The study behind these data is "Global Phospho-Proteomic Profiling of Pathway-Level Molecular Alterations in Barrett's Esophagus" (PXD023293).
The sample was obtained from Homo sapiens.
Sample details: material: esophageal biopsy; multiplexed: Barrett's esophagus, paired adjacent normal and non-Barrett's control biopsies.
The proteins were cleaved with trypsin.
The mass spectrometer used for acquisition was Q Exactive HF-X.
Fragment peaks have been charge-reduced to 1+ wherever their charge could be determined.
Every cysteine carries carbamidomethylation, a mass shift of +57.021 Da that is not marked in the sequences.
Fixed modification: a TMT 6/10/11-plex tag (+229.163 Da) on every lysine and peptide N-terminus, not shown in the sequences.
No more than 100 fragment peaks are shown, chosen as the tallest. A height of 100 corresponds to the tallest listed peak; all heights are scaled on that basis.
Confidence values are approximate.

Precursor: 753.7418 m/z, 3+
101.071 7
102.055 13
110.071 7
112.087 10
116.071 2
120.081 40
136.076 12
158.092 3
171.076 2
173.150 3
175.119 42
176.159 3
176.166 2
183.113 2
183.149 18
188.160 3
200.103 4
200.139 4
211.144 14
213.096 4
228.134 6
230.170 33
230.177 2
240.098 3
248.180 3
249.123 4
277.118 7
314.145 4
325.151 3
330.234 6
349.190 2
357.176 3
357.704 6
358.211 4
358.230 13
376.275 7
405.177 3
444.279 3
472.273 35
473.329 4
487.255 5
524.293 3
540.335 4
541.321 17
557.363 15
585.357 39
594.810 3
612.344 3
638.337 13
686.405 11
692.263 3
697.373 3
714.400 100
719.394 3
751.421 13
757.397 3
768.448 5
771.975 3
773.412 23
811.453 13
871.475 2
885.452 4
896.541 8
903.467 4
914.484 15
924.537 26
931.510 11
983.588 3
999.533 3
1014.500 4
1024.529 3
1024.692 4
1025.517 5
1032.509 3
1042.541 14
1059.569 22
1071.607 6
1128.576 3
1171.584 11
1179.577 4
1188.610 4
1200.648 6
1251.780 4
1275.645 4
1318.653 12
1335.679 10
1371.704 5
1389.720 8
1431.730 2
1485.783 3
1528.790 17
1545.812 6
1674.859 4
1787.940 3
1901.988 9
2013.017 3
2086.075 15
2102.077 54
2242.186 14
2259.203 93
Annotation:
y1 175.119
y4 541.321
y6 768.448
y7 931.510
y8 1059.569
y9 1188.610
y9^2+ 594.810
y10 1335.679
y12 1545.812
y12^2+ 773.412
y13 1674.859
y14 1787.940
y15 1901.988
b1 358.230
b2 472.273
b3 585.357
b4 714.400
b5 811.453
b6 924.537
b7 1071.607
b8 1200.648
y1-17 158.092
y4-17 524.293
y5-17 638.337
y6-17 751.421
y7-17 914.484
y8-17 1042.541
y9-17 1171.584
y10-17 1318.653
y11-17 1431.730
y12-17 1528.790
b4-17 697.373
a1 330.234
a2 444.279
a3 557.363
a4 686.405
a6 896.541
prec 2259.203
PL-28 internal 183.149
NL-28 internal 200.139
PL internal 211.144
NL internal 228.134
FE-28 internal 249.123
FE internal 277.118
INN(-17.03) internal 325.151
NLE internal 357.176
PLF internal 358.211
FEQ internal 405.177
EPLF internal 487.255
Q immonium 101.071
E immonium 102.055
R-17 immonium 112.087
F immonium 120.081
Y immonium 136.076
tag ion 230.170
Call: QNLEPLFEQYINN(-17.03)LRR - more likely than not, 65%; or QNLEPLFEQYIN(-17.03)NLRR - less likely, 5%; or something unlisted - less likely, 30%
Precursor neutral mass: 2258.204 Da